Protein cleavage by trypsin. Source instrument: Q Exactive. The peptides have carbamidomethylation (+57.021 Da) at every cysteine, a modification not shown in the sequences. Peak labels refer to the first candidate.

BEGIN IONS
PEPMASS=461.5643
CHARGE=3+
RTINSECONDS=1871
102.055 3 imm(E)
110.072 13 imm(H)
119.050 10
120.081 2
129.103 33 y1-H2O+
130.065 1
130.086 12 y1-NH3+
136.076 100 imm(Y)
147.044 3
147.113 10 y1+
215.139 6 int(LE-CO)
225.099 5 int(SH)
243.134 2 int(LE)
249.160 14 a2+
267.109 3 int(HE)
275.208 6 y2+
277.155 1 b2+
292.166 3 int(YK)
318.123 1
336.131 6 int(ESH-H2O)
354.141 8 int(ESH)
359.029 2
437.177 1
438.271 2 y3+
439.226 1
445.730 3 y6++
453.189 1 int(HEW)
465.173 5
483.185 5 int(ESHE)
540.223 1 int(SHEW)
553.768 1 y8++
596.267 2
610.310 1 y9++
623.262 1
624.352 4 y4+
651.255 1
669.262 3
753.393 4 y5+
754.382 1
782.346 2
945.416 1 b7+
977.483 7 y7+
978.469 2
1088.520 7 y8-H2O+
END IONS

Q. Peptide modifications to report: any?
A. None to report.

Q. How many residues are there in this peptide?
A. 10 residues long.

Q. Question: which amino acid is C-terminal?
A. Lysine (K).

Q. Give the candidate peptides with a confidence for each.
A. YLESHEWYKK
ID confidence: 99%

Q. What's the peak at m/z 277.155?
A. The ion at m/z 277.155 is b2+, corresponding to the first 2 residues (YL), charge 1+.

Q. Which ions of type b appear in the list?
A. b2 and b7.

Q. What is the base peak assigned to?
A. The ion imm(Y) accounts for m/z 136.076: the immonium ion of tyrosine.